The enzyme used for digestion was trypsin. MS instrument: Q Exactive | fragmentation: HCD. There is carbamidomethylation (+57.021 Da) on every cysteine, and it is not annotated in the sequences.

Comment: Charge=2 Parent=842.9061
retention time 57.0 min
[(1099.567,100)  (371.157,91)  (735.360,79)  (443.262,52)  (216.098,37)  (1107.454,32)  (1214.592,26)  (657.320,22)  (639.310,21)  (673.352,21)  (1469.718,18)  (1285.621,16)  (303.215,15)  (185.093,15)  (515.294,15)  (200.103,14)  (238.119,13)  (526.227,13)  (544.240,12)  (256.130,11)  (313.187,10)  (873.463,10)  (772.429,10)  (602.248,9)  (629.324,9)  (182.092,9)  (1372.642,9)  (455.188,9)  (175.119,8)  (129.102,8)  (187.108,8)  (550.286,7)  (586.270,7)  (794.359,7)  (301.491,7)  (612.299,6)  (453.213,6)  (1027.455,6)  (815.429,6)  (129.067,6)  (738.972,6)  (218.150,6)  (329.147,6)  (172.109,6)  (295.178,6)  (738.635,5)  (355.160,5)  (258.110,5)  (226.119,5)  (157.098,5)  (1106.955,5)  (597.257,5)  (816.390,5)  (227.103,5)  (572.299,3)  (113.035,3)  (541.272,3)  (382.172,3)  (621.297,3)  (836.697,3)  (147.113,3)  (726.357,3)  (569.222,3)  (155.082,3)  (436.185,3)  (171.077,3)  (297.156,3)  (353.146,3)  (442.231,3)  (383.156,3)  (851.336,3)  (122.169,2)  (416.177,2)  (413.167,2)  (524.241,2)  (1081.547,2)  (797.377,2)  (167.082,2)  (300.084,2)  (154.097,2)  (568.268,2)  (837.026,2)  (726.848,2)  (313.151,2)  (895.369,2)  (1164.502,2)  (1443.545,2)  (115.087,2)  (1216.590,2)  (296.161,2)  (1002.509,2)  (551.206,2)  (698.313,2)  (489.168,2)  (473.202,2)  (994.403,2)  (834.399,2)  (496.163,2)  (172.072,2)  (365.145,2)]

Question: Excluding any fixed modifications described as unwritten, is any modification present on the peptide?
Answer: The answer is no.

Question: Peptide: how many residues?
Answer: Its length is 16 residues.

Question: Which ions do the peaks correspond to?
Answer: 147.11 y1, 218.15 y2, 443.26 y4, 572.30 y5, 673.35 y6, 772.43 y7, 873.46 y8, 1002.51 y9, 1099.57 y10, 550.29 y10^2, 1214.59 y11, 1285.62 y12, 1372.64 y13, 1469.72 y14, 735.36 y14^2, 216.10 b2, 313.15 b3, 129.10 y1-H2O, 1081.55 y10-H2O, 541.27 y10-H2O^2, 726.36 y14-H2O^2, 726.85 y14-NH3^2, 382.17 b4-H2O, 383.16 b4-NH3, 453.21 b5-H2O, 569.22 b6-NH3, 895.37 b9-H2O, 834.40 parent-NH3^2, 157.10 internal-PS-CO, 167.08 internal-PS-H2O, 172.11 internal-QA-CO, 185.09 internal-PS, 200.10 internal-QA, 226.12 internal-PQ, 227.10 internal-PE, 238.12 internal-PSA-H2O, 256.13 internal-PSA, 297.16 internal-PQA, 355.16 internal-EPQ, 371.16 internal-PSAD, 413.17 internal-ADPE, 597.26 internal-PSADPE

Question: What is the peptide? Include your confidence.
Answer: TNPSADPETVTEPQAK, probability 99%